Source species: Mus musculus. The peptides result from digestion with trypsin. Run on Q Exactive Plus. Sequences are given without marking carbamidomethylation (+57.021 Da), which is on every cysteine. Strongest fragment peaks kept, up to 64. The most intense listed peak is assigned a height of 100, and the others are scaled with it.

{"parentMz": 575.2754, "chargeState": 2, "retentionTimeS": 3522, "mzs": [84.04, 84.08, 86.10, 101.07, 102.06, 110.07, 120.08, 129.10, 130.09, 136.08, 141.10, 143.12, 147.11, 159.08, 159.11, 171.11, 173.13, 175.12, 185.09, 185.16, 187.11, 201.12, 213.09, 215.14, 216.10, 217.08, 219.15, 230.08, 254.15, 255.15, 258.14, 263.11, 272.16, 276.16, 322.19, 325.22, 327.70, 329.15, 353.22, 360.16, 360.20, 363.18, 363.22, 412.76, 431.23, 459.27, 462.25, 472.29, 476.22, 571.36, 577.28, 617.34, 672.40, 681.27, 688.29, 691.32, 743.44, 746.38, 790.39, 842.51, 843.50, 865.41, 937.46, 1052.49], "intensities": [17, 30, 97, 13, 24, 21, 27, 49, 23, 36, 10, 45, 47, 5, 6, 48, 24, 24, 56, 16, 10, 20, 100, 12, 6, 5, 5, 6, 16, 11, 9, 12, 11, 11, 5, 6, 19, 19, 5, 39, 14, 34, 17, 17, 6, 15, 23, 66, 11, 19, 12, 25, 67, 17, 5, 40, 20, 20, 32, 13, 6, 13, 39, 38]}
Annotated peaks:
y1-H2O	129.10
y1	147.11
y3	363.18
imm K-NH3	84.08
imm E	102.06
y4	462.25
y1-NH3	130.09
imm E-H2O	84.04
y5	577.28
b4	476.22
y2	276.16
y2-H2O	258.14
b6	688.29
Peptide call: SMEKPDVSEK - 90%
Formula: C47H80N12O19S | Calculated mass: 1148.5383 Da | Intensity explained: 20% | Protein match: PHD finger protein 3 (Phf3, B2RQG2) | Protein's organism: Mus musculus | Neutral mass: 1148.536 Da | Stretches of unproven order: S1-K4